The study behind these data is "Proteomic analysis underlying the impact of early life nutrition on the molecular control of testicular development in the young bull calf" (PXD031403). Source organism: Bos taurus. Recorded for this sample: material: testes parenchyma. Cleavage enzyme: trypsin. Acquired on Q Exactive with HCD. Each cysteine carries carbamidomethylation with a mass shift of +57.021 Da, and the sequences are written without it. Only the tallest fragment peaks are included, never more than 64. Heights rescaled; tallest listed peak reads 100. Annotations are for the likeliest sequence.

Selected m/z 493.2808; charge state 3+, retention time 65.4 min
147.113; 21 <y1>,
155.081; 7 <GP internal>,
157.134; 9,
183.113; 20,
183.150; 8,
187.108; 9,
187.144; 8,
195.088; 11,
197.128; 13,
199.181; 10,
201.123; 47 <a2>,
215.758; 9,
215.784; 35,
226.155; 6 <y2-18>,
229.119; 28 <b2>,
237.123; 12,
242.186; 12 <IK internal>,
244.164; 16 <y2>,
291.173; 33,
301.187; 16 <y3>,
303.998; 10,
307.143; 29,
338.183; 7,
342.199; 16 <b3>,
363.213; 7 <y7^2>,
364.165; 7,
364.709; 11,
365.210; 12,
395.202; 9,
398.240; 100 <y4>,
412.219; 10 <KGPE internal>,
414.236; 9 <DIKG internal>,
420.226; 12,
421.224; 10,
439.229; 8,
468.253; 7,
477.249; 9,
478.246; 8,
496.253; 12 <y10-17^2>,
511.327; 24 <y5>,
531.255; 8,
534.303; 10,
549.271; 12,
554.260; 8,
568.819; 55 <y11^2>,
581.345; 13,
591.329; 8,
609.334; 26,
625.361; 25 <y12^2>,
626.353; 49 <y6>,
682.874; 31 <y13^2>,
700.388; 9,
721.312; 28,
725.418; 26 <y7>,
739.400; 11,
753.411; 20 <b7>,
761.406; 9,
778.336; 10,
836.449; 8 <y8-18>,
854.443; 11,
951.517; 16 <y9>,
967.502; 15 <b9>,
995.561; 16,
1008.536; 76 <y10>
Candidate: LDIKGPEVDIPGPK
Certainty: confident
Alternatives: none in contention
Error: +1.2 ppm | Intensity explained: 57% | Bonds covered: 12 of 13 | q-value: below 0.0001 | Protein match: AHNAK nucleoprotein (AHNAK, A0A3Q1NE82) | Taxon: Bos taurus | Measured neutral mass: 1476.821 Da | Order not shown by the fragments: P6-E7